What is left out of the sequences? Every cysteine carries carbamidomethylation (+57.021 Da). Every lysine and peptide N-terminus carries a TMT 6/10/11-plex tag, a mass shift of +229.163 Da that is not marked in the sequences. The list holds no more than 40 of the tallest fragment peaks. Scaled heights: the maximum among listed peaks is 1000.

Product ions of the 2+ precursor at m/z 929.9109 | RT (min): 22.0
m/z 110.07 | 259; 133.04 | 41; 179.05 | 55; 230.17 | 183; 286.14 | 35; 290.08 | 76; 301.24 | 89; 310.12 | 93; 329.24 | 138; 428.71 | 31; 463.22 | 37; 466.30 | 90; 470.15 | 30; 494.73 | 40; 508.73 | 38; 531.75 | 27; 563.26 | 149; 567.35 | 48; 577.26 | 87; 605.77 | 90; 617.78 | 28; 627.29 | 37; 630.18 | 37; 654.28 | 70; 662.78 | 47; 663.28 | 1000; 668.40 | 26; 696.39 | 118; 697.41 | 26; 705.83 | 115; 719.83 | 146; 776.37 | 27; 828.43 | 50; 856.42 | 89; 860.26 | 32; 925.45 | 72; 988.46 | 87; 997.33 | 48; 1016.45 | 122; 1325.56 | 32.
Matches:
1) VHTECCHGDLLEC: 99%
Modifications: only the fixed ones
Theoretical neutral mass: 1857.8011 Da
Precursor mass error: +3.3 ppm
Intensity explained: 81%
Bonds covered: 12 of 12
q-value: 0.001
Organism: Homo sapiens
Peak assignments: immonium H = 110.07, immonium C(cam) = 133.04, y1 = 179.05, tag ion = 230.17, int(GDL) = 286.14, y2-H2O = 290.08, a1 = 301.24, int(HGD) = 310.12, b1 = 329.24, b2 = 466.30, int(CHGD) = 470.15, b6++ = 508.73, b3 = 567.35, b7++ = 577.26, b8++ = 605.77, b9-H2O++ = 654.28, b9++ = 663.28, a4 = 668.40, b4 = 696.39, b10++ = 719.83, b11++ = 776.37, a5 = 828.43, b5 = 856.42, a6 = 988.46, b6 = 1016.45, b9 = 1325.56

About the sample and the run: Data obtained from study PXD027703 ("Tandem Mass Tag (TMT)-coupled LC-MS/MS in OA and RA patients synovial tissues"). The sample comes from Homo sapiens. The sample: run type: fraction series; material: synovial tissue; mixed groups: rheumatoid arthritis pools and osteoarthritis pools; extract: high pH reversed-phase peptide fraction. Proteins were cut into peptides with trypsin. The instrument was Q Exactive, and the fragmentation method was HCD.